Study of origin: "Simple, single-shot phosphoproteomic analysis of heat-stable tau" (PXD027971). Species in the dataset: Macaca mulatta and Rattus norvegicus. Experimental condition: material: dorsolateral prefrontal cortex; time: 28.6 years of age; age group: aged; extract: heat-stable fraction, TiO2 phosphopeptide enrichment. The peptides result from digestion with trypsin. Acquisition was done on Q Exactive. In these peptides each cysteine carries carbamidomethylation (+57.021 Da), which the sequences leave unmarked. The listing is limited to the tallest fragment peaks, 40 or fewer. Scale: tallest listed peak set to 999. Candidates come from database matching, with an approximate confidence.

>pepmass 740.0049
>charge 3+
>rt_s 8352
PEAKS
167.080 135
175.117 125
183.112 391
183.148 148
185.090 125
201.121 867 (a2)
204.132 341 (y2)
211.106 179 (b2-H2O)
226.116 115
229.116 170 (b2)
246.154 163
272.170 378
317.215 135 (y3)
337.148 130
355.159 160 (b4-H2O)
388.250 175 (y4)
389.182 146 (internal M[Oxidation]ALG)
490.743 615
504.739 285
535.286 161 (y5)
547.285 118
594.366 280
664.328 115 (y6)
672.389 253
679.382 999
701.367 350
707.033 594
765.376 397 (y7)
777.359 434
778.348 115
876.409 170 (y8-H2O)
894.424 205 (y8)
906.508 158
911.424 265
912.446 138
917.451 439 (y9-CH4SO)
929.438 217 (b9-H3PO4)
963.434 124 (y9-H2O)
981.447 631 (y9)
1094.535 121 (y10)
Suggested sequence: EVGSLKDMS[Phospho]PLSETEM[Oxidation]ALGK [80%] or EVGS[Phospho]LKDMSPLSETEM[Oxidation]ALGK [20%]
Localization is not certain.
Neutral mass: 2216.993 Da